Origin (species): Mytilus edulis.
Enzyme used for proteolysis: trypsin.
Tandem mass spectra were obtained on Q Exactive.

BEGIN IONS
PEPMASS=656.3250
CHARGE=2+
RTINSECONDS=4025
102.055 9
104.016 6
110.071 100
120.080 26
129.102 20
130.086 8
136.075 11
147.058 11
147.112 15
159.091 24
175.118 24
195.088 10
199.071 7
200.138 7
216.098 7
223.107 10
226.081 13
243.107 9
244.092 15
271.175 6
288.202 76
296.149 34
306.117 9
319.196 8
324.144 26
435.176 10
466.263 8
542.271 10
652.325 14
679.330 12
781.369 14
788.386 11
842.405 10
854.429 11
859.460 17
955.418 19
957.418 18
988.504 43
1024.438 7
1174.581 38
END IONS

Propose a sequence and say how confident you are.
HWEQNLTDLR, probability 99%

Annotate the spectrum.
imm(E) (102.055) | imm(H) (110.071) | imm(W) (159.091) | y1 (175.118) | internal QN (243.107) | y2-17 (271.175) | y2 (288.202) | a2 (296.149) | b2 (324.144) | b3-18 (435.176) | y7 (859.460) | y8 (988.504) | b8 (1024.438) | y9 (1174.581)

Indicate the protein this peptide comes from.
Ubiquinone biosynthesis protein COQ4 homolog, mitochondrial (MEDL_19381, A0A8S3R9T7), residues 257 to 266.

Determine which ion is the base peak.
The ion at m/z 110.071 is imm(H), corresponding to the immonium ion of histidine.